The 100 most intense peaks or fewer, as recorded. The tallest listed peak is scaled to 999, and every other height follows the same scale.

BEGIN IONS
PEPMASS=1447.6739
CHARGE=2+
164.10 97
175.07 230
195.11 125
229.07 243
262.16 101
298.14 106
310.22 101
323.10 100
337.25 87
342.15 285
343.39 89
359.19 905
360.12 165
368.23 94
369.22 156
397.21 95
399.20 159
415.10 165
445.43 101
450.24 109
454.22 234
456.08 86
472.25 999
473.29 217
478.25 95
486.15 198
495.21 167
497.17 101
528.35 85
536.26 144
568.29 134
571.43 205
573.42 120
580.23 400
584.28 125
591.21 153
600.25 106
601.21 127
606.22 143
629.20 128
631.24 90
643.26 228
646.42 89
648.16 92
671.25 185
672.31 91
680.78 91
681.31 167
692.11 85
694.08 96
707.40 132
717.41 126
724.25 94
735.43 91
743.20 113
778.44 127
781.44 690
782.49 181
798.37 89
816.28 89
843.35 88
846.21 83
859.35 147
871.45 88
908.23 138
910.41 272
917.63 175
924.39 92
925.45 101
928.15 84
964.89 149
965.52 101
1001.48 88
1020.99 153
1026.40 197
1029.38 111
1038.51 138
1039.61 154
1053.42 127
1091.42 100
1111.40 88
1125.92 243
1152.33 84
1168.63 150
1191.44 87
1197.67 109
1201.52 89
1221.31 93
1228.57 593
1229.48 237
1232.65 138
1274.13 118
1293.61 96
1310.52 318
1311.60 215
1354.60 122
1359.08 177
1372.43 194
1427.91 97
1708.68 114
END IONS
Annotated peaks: y1 +R 175.07; y2 +S 262.16; y3 +P 359.19; y4 +L 472.25; y5 +V 571.43; y7 +PL 781.44; y8 +E 910.41; y9 +Q 1038.51; y12 +GSQ 1310.52; y22²⁺ 1232.65; b2 +DI 229.07; y3-NH3 342.15; y4-H2O 454.22; y12-NH3 1293.61; b6-H2O 643.26; y3 M+1 360.12; y4 M+1 473.29; y7 M+1 782.49; y12 M+1 1311.60
Best match: DIDSETVDFADNFDGSQQEPLVLPSR (good)
Mods: none | Error: +2.7 ppm | Intensity explained: 36% | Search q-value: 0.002 | Protein: DNA gyrase subunit A (gyrA, Q10X34) | Species: Trichodesmium erythraeum | Order taken from the database: D1-I2, D3-S4, E5-D14, G15-Q17, P20-L21

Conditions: The analysed material came from Trichodesmium erythraeum IMS101. Digestion enzyme: trypsin. The instrument used was Orbitrap Fusion. Fragment m/z values are accurate only to about 0.5.